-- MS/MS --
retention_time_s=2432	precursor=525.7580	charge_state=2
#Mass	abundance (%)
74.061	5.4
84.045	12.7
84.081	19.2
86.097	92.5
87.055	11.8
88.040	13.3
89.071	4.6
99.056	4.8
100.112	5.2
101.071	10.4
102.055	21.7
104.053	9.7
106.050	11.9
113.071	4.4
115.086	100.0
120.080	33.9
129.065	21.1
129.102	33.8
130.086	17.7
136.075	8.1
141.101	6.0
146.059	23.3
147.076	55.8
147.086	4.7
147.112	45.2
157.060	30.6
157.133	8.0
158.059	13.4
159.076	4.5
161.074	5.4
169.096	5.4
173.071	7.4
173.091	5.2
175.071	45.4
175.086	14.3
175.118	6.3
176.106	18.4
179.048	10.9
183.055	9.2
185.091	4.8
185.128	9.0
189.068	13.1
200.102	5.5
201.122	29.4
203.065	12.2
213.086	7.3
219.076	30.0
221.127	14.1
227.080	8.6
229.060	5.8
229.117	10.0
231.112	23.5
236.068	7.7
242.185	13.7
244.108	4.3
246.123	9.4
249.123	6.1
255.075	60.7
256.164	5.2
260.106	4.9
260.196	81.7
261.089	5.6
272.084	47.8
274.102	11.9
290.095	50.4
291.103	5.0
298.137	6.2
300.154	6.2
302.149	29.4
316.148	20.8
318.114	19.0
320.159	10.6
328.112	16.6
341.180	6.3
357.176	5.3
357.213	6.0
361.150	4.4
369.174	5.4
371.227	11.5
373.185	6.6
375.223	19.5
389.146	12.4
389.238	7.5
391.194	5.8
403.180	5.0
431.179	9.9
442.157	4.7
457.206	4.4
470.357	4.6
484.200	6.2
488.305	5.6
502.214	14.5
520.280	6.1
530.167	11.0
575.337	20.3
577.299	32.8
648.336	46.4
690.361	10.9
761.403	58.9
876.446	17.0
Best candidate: SSDLAGMELK
Certainty: 99%
Lower-ranked matches: nothing close
PTMs: none | Chemical formula: C43H75N11O17S | Calculated monoisotopic mass: 1049.5063 Da | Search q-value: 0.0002 | Protein's organism: Nitrospira moscoviensis | Stretches of unproven order: none
Marked peaks:
  84.045 immonium E-H2O
  84.081 immonium K-NH3
  86.097 immonium L/I
  88.040 immonium D
  102.055 immonium E
  104.053 immonium M
  129.102 y1-H2O
  130.086 y1-NH3
  147.076 a2
  147.112 y1
  157.060 b2-H2O
  175.071 b2
  242.185 y2-H2O
  260.106 internal AGM
  260.196 y2
  272.084 b3-H2O
  290.095 b3
  298.137 internal SDL-H2O
  300.154 internal DLA
  316.148 internal SDL
  357.176 internal DLAG
  371.227 y3-H2O
  389.146 internal AGME
  389.238 y3
  403.180 b4
  520.280 y4
  577.299 y5
  648.336 y6
  876.446 y8

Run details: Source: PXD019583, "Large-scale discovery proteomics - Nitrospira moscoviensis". Organism(s): Nitrospira moscoviensis. Conditions of this sample: run type: fraction series; strain: M-1; genome: NZ_CP011801.1; material: cells; medium: NOB mineral salts medium with nitrite; setting: membrane bioreactor, steady state; extract: soluble protein fraction, high pH reversed-phase fractionated; fraction: high pH fraction 2. The peptides result from digestion with trypsin. Mass spectrometer used: Q Exactive.